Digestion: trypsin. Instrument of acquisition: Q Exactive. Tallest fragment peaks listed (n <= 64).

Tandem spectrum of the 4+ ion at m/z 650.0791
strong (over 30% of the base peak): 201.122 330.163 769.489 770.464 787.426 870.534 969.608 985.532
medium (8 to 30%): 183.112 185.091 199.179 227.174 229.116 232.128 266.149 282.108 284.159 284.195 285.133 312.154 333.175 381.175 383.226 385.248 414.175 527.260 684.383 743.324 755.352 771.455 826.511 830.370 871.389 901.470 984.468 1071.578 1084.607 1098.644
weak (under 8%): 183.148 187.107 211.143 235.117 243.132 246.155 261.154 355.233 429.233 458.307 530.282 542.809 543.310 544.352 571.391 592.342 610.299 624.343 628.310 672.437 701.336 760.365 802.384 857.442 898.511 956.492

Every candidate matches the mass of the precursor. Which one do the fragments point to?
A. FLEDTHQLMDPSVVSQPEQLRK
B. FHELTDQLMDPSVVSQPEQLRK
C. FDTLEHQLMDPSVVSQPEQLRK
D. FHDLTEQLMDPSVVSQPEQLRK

B, peptide FHELTDQLMDPSVVSQPEQLRK.

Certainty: firm
Fragment matches: int(PSV-H2O) 266.149, int(PSV) 284.159, b2+ 285.133, int(LTD-H2O) 312.154, int(LTD) 330.163, int(PSVV) 383.226, b3+ 414.175, b4+ 527.260, y9++ 542.809, y4+ 544.352, y10++ 592.342, b5-H2O+ 610.299, int(PEQLR) 624.343, b5+ 628.310, y12++ 684.383, b6+ 743.324, y6+ 770.464, b7+ 871.389, y7+ 898.511, b8+ 984.468, y8+ 985.532, y9+ 1084.607
Looks chimeric with: ILGLNPTTLEAR, 2+, precursor 649.38. Ions: b2+ 227.174, y2+ 246.155, b3+ 284.195, y7+ 787.426, y8+ 901.470, y10+ 1071.578